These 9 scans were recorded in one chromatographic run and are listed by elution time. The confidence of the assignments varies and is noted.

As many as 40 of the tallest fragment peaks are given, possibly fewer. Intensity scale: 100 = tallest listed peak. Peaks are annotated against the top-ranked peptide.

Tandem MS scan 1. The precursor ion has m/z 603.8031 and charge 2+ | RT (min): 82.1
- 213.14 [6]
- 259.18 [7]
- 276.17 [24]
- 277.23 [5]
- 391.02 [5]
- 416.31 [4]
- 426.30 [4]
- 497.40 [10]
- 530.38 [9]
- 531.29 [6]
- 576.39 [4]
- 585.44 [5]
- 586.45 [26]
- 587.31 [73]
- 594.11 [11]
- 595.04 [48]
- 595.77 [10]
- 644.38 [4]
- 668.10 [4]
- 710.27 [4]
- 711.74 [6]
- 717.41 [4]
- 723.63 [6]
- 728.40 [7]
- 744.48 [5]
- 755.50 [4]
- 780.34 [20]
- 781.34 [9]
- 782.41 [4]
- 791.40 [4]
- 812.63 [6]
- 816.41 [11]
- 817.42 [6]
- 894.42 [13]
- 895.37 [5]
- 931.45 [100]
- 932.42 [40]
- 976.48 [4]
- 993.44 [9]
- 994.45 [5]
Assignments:
  416.31 y4
  644.38 y6 +ID
  816.41 y8 +GD
  931.45 y9 +N(deam)
  530.38 y10^2 +Q
  276.17 b2 +FQ
  391.02 b3 +N(deam)
  791.40 b7
  259.18 b2-17
  595.04 p-18^2
  595.77 p-17^2
  817.42 y8 M+1
  932.42 y9 M+1
Best match: FQN(deam)GDIDGVLK (0.98)
Stretches of unproven order: G4-D5, I6-D7, G8-K11

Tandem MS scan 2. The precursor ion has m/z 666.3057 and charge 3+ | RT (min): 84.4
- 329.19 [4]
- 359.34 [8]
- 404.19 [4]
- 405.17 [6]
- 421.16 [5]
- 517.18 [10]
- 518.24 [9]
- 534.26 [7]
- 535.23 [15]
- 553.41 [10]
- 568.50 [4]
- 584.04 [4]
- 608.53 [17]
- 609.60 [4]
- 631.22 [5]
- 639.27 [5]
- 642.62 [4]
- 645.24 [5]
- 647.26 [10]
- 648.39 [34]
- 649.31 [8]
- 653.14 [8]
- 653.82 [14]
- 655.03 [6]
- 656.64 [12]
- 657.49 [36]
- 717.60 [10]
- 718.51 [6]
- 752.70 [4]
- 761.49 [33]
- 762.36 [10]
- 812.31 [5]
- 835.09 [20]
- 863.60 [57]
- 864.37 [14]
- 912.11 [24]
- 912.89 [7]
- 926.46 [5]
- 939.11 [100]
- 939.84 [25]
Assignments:
  359.34 y5^2
  553.41 y9^2
  653.82 y11^2 +SI
  761.49 y13^2 +SE
  835.09 y14^2 +F
  863.60 y15^2 +G
  912.11 y16^2 +P
  608.53 y16^3
  329.19 b3 +C(pam)PG
  535.23 a5
  717.60 y5 or y12^2
Best match: C(pam)PGFSESISEGDVRWEK (0.90)
Stretches of unproven order: S5-E6, S7-I8, S9-D12, V13-K17

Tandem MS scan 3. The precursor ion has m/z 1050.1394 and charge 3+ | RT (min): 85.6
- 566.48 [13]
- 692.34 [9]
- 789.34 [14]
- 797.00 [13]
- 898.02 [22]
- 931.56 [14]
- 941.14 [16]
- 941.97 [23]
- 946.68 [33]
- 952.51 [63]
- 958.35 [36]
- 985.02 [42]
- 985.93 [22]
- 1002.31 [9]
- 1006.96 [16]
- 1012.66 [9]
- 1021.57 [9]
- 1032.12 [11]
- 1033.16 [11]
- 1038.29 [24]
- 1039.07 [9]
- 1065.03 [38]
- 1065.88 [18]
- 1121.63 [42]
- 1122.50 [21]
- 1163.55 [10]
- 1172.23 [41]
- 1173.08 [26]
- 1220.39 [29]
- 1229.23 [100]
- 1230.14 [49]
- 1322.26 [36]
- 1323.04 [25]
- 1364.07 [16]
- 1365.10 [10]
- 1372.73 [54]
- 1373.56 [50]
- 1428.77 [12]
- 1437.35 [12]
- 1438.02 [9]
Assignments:
  789.34 y8
  931.56 y9 +K(me)
  566.48 y11^2 +SI
  797.00 y15^2
  898.02 y17^2 +SD
  985.02 y19^2 +SS
  1065.03 y20^2 +C(cam)
  1121.63 y21^2 +L
  1172.23 y22^2 +T
  1322.26 y24^2 +WN
  1372.73 y25^2 +T
  958.35 y26^3 +Q
  1012.66 y27^3 +Y
  692.34 y7 or b5
  1229.23 y23^2 or b21^2
Best match: IYQTWNTLC(cam)SSSDC(cam)SDVSIK(me)PSC(cam)GPGSK (0.45); or IYQTWNTLC(cam)SSSDC(cam)SD(me)VSIKPSC(cam)GPGSK (0.30); or IYQTWNTLC(cam)SSSD(me)C(cam)SDVSIKPSC(cam)GPGSK (0.05)

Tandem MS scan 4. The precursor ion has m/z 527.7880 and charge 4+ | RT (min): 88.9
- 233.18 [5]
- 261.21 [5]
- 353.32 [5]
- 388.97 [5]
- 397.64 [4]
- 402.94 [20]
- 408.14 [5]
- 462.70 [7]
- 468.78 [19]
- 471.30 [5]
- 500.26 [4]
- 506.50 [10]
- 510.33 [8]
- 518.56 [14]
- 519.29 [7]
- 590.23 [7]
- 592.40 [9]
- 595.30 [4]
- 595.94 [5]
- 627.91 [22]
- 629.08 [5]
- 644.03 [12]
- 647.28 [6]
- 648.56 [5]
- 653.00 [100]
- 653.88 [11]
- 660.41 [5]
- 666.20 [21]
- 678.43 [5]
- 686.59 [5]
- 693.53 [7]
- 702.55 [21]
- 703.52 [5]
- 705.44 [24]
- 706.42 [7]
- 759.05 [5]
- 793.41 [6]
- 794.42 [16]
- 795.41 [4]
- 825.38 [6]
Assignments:
  595.30 y11^2
  653.00 y12^2 +D
  702.55 y13^2 +V
  468.78 y13^3
  759.05 y14^2 +L
  506.50 y14^3
  592.40 b5
  705.44 b6 +L
  353.32 b6^2
  402.94 b7^2 +V
  644.03 y12-18^2
  233.18 b2-18
  706.42 b6 M+1
Best match: IHLVELVDTN(deam)GEKDVNIAK (0.45); or IHLVELVDTNGEKDVN(deam)IAK (0.40)

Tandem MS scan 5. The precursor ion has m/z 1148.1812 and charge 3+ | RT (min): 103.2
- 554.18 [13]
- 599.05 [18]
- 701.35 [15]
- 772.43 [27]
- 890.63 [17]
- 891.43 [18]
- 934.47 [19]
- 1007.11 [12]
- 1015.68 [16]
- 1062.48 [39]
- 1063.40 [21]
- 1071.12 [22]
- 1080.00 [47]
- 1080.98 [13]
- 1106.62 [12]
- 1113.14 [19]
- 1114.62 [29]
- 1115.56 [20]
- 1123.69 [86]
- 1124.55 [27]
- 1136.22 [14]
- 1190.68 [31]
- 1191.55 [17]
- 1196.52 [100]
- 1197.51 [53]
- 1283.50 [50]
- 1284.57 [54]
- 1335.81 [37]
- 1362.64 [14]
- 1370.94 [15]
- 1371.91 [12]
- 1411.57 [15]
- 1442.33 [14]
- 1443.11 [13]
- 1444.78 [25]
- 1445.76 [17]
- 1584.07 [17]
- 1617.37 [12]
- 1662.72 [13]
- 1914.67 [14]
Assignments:
  554.18 y4
  701.35 y5 +F
  772.43 y6 +A
  1196.52 y11
  599.05 y11^2
  1283.50 y12 +S
  1411.57 y13 +Q
  1190.68 y22^2
  1442.33 y27^2
  1062.48 b9
  934.47 b17^2
  1080.00 b19^2 +YQ
  1123.69 b20^2 +S
  1335.81 b25^2
  1370.94 b26^2 +A
  1444.78 b27^2 +F
  1584.07 b29^2 +YD
  1007.11 b18-18^2
  1071.12 b19-18^2
  1114.62 b20-18^2
  890.63 b7 or b16^2
  1063.40 b9 M+1
  1197.51 y11 M+1
Best match: SEWRPAYGDPTGAQTYSYQSPGGNVAFYDTR as its M+1 isotope (0.55); or SEWRPAYGDPTGAQTYSYQSPGGN(deam)VAFYDTR (0.25)

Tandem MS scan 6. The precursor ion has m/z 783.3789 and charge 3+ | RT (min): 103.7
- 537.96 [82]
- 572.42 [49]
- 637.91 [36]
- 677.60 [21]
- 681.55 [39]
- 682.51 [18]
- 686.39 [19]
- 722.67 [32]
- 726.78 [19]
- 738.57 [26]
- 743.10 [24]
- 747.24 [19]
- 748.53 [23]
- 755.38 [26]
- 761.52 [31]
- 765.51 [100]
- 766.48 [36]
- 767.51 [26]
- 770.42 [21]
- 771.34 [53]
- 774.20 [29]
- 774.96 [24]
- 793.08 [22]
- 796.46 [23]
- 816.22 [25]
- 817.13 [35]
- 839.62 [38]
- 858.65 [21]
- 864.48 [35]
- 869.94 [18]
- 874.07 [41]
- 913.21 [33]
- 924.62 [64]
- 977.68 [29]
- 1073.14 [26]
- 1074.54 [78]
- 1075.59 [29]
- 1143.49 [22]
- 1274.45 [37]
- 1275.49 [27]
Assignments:
  765.51 y7
  864.48 y8 +V
  977.68 y9 +I
  1074.54 y10 +P
  537.96 y10^2
  1143.49 b9
  572.42 b9^2
  1274.45 b10 +M
  637.91 b10^2
  686.39 b11^2 +P
  743.10 b12^2 +I
  874.07 b14^2 +VY
  924.62 b15^2 +T
  1073.14 b18^2 +PTV
  766.48 y7 M+1
  1075.59 y10 M+1
  1275.49 b10 M+1
Best match: C(cam)LVEHTEE(me)MMPIVYTPTVGK (0.15); or C(cam)LVEHTE(me)EMMPIVYTPTVGK (0.15); or C(cam)LVE(me)HTEEMMPIVYTPTVGK (0.10)

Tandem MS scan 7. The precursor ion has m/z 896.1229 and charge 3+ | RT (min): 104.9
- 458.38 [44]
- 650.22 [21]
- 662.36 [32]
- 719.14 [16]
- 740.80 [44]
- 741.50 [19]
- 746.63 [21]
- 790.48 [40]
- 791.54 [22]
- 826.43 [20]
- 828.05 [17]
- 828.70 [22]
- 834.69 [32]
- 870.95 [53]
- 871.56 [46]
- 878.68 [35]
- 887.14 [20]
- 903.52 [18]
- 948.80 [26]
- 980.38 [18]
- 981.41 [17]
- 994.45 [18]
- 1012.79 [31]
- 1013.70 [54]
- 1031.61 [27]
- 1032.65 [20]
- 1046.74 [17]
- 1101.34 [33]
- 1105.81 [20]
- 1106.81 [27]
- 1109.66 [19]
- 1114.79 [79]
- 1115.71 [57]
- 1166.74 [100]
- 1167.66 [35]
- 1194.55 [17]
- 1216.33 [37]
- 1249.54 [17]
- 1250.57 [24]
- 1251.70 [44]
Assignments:
  458.38 y4
  662.36 y6 +GF
  790.48 y7 +Q
  903.52 y8 +I
  1031.61 y9 +Q
  1194.55 y10 +Y
  719.14 y13^2 +GGQ
  1109.66 y20^2
  1166.74 y21^2 +N
  1216.33 y22^2 +V
  1251.70 y23^2 +A
  1250.57 b12
  828.70 b16^2
  948.80 b18^2 +QI
  1012.79 b19^2 +Q
  791.54 y7 M+1
  1032.65 y9 M+1
Best match: IAAVNADEHQ(deam)SLGGQYQIQGFPTIK (0.35); or IAAVNADEHQSLGGQ(deam)YQIQGFPTIK (0.30); or IAAVN(deam)ADEHQSLGGQYQIQGFPTIK (0.15)

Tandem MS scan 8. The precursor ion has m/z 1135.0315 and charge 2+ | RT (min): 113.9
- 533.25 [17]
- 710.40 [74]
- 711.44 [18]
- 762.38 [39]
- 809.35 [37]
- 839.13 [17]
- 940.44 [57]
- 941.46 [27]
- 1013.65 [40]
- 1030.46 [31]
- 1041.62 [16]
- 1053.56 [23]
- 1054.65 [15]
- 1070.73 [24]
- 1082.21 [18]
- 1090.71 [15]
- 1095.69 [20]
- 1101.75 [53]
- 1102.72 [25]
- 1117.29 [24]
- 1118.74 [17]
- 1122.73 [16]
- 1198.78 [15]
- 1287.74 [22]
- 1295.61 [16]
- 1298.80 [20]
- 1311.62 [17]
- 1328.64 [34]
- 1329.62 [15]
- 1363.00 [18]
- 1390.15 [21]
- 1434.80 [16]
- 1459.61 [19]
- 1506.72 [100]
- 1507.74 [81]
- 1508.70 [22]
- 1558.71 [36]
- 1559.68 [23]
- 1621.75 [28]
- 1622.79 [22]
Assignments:
  710.40 y6
  809.35 y7 +V
  940.44 y8 +M
  1053.56 y9 +I
  1295.61 y11 +NQ
  1506.72 y13 +PN
  1621.75 y14 +D
  1013.65 y17^2 +FEQ
  762.38 b6
  1328.64 b11
  1459.61 b12 +M
  1558.71 b13 +V
  1311.62 b11-17
  711.44 y6 M+1
  941.46 y8 M+1
  1054.65 y9 M+1
  1329.62 b11 M+1
  1507.74 y13 M+1
  1559.68 b13 M+1
  1622.79 y14 M+1
Best match: IEFEQDPNNQIMVTEDFAK as its M+1 isotope (0.90)
Stretches of unproven order: I1-E2, F3-Q5, P7-N8, N9-Q10, T14-K19

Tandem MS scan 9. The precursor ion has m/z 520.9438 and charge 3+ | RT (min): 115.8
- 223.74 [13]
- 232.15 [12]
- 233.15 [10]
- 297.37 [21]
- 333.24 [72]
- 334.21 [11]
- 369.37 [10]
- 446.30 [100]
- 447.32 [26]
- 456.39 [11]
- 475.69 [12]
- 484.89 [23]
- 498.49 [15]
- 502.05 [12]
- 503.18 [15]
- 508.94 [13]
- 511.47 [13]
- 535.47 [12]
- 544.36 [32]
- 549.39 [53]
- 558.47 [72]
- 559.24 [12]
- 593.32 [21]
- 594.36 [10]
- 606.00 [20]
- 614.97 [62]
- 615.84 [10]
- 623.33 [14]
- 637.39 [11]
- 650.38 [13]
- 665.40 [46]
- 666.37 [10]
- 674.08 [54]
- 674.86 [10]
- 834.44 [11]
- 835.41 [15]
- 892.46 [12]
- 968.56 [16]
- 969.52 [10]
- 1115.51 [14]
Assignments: -
Best match: unidentified

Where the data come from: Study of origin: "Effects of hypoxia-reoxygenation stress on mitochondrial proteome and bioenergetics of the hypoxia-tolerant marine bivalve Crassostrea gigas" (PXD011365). The sample was taken from Magallana gigas. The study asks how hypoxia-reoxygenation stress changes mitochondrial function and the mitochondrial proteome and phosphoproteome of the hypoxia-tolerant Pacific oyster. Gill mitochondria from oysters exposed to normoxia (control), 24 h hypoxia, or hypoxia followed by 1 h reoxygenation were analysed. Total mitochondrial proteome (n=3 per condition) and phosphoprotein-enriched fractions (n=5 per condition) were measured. Gill mitochondria isolated; total proteins separated by 1D PAGE and in-gel trypsin digested (LTQ Orbitrap Classic), or phosphoproteins enriched with Pro-Q Diamond, short 1D PAGE cleanup, in-gel digestion, StageTips; C18 nanoLC, data-dependent CID MS/MS on LTQ Orbitrap Velos. Conditions of this sample: material: gill mitochondria; extract: phosphoprotein-enriched mitochondrial proteins. Peptides were produced with trypsin as the protease. The peptide ions were fragmented by CID. The fragment scans are low resolution (about ±0.5 m/z).